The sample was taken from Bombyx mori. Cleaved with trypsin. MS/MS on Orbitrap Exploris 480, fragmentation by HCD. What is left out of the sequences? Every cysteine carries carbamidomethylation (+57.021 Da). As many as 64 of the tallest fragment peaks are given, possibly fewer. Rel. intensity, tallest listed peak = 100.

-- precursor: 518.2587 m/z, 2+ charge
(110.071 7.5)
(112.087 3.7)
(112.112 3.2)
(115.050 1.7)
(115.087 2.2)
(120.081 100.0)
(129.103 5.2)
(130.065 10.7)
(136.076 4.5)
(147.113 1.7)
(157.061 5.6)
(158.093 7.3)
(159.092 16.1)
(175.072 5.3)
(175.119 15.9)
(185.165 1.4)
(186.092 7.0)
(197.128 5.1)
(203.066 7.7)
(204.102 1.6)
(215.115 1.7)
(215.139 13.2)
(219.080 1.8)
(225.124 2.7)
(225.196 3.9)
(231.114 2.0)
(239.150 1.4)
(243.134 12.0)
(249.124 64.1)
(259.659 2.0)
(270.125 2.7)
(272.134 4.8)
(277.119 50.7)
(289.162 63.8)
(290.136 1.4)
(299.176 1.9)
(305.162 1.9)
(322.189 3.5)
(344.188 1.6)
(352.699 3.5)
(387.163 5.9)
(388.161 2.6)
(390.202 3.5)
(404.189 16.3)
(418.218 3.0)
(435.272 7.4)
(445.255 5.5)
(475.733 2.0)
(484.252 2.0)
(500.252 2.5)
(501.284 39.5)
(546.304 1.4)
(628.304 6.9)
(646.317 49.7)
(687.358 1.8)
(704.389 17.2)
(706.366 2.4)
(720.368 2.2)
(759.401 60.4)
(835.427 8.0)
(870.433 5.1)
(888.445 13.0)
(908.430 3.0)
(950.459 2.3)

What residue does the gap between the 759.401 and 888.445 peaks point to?
A residue mass of 129.043, that of glutamate (E), matches the observed gap of 129.044.

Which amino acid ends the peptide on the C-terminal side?
It is arginine (R).

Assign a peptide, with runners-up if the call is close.
FEIEIDGGR
Assignment confidence: high

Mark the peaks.
imm(R-NH3) at 112.087 | internal-GG at 115.050 | imm(F) at 120.081 | y1-NH3+ at 158.093 | y1+ at 175.119 | y2-NH3+ at 215.115 | internal-EI-CO at 215.139 | internal-EI-H2O at 225.124 | internal-EI at 243.134 | a2+ at 249.124 | y3-NH3+ at 272.134 | b2+ at 277.119 | y3+ at 289.162 | y4-NH3+ at 387.163 | b3+ at 390.202 | y4+ at 404.189 | y5-NH3+ at 500.252 | y6-H2O+ at 628.304 | y6+ at 646.317 | y7+ at 759.401 | y8-H2O+ at 870.433 | y8+ at 888.445

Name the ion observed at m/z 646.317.
The peak at m/z 646.317 is assigned to y6+, which represents the last 6 residues (EIDGGR), charge 1+.

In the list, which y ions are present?
y1, y3, y4, y6, y7 and y8.

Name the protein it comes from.
Vitellogenin (VG, Q27309), residues 114 to 122; number of other genes with the same peptide: 1.

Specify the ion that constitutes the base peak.
The peak at m/z 120.081 is imm(F): the immonium ion of phenylalanine.